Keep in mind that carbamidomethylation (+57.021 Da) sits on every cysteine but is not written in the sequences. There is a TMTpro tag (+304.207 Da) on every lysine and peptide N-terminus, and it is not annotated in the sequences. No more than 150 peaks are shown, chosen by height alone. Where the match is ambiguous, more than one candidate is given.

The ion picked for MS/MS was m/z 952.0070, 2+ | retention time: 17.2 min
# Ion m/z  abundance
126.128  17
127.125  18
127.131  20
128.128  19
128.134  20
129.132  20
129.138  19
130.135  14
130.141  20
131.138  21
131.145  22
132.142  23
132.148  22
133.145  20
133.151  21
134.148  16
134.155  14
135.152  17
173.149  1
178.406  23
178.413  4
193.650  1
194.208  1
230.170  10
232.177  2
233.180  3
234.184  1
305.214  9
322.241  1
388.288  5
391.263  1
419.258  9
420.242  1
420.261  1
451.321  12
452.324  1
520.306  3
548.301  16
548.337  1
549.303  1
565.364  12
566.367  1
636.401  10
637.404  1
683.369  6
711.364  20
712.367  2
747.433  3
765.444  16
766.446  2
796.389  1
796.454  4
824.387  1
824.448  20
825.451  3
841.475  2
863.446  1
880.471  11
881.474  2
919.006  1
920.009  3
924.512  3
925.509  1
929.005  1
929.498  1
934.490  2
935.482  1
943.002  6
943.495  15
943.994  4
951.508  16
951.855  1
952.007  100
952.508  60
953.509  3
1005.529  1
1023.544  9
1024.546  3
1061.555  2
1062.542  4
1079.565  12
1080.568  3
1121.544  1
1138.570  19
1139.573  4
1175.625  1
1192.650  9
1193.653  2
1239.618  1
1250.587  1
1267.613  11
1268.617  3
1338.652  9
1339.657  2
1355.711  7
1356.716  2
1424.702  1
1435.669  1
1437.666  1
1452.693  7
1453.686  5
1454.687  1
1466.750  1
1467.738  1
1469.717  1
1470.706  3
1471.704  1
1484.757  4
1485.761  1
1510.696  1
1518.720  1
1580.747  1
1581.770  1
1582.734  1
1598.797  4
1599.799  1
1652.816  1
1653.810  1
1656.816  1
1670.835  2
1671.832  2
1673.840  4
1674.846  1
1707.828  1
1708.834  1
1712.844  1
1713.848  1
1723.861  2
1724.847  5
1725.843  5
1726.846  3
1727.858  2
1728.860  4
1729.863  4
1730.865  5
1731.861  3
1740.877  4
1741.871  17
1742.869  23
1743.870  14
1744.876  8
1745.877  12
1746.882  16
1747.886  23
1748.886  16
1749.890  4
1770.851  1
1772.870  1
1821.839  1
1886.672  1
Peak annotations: 451.321: y_1 | 565.364: y_2 | 636.401: y_3 | 765.444: y_4 | 880.471: y_5 | 1079.565: y_7 | 1192.650: y_8 | 1355.711: y_9 | 1484.757: y_10 | 419.258: b_1 | 548.301: b_2 | 711.364: b_3 | 824.448: b_4 | 1023.544: b_6 | 1138.570: b_7 | 1267.613: b_8 | 1338.652: b_9 | 1452.693: b_10 | 548.337: y_2-NH3 | 747.433: y_4-H2O | 863.446: y_5-NH3 | 1061.555: y_7-H2O | 1062.542: y_7-NH3 | 1175.625: y_8-NH3 | 1466.750: y_10-H2O | 934.490: b_5-H2O | 935.482: b_5-NH3 | 1005.529: b_6-H2O | 1121.544: b_7-NH3 | 1250.587: b_8-NH3 | 1435.669: b_10-NH3 | 391.263: a_1 | 520.306: a_2 | 683.369: a_3 | 796.454: a_4 | 1239.618: a_8 | 1424.702: a_10 | 943.002: precursor-H2O 2+ | 943.495: precursor-NH3 2+ | 952.007: precursor 2+ | 305.214: intact tag | 126.128: reporter | 127.125: reporter | 127.131: reporter | 128.128: reporter | 128.134: reporter | 129.132: reporter | 129.138: reporter | 130.135: reporter | 130.141: reporter | 131.138: reporter | 131.145: reporter | 132.142: reporter | 132.148: reporter | 133.145: reporter | 133.151: reporter | 134.148: reporter | 134.155: reporter | 135.152: reporter | 420.261: b_1 M+1 | 452.324: y_1 M+1 | 549.303: b_2 M+1 | 566.367: y_2 M+1 | 637.404: y_3 M+1 | 712.367: b_3 M+1 | 766.446: y_4 M+1 | 825.451: b_4 M+1 | 881.474: y_5 M+1 | 943.994: precursor-NH3 2+ M+1 | 952.508: precursor 2+ M+1 | 1024.546: b_6 M+1 | 1080.568: y_7 M+1 | 1139.573: b_7 M+1 | 1193.653: y_8 M+1 | 1268.617: b_8 M+1 | 1339.657: b_9 M+1 | 1356.716: y_9 M+1 | 1453.686: b_10 M+1 | 1454.687: b_10 M+2 | 1485.761: y_10 M+1
Candidates:
- NEYLQADEANK 99%
Calculated monoisotopic mass: 1901.9980 Da | Error: +0.8 ppm | Backbone bonds with an ion: 9 of 10 | Source protein: E3 ubiquitin-protein ligase RNF14 (RNF14, Q9UBS8) | Precursor neutral mass: 1901.999 Da

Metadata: Sampled organism(s): Homo sapiens. The sample: strain: HCT116; material: cell lysate; extract: soluble fraction after 48-58 °C heat gradient; multiplexed treatments: water control, O-acetyl-ADP-ribose, ADP-ribose, nicotinamide, NAD, AMP (1 mM each). Proteolytic enzyme: trypsin. Instrument used: Orbitrap Fusion Lumos. Fragmentation used: HCD.